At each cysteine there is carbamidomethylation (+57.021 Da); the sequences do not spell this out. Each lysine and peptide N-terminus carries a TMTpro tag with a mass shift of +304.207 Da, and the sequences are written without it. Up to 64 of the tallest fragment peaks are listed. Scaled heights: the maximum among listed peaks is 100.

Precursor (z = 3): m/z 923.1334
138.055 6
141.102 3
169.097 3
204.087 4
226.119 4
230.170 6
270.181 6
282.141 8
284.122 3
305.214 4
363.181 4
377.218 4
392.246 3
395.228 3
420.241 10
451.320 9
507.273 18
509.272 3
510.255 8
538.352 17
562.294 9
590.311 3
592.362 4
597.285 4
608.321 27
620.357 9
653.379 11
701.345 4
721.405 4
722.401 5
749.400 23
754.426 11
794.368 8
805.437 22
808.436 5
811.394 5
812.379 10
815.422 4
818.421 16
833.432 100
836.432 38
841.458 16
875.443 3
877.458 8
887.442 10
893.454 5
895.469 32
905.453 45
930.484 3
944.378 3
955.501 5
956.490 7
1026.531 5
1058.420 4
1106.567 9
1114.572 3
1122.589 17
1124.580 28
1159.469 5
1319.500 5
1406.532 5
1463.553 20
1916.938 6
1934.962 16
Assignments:
451.320,y1
538.352,y2
653.379,y3
754.426,y4
841.458,y5
955.501,y6
1026.531,y7
562.294,y8^2+
1934.962,y16
392.246,b1
507.273,b2
608.321,b3
833.432,b5
930.484,b6
1114.572,b8
1106.567,y8-NH3
1916.938,y16-H2O
590.311,b3-H2O
815.422,b5-H2O
805.437,a5
141.102,PA-CO internal
169.097,PA internal
226.119,PQ internal
395.228,PPSL internal
510.255,PPSLN(deam) internal
597.285,PPSLN(deam)S internal
305.214,tag ion
Proposed sequence: SDTPQPPSLN(deam)SSQPANSTDSK
Conf.: 45%
Could also be: SDTPQPPSLNSSQPAN(deam)STDSK 35%

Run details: Derived from Rattus norvegicus. Sample details: material: hippocampus; time: young adult (8 weeks old at start); tmt mix: ethanol gavage and water gavage rats; fraction: 15. The enzyme used for digestion was trypsin. The measurements were made on Q Exactive HF.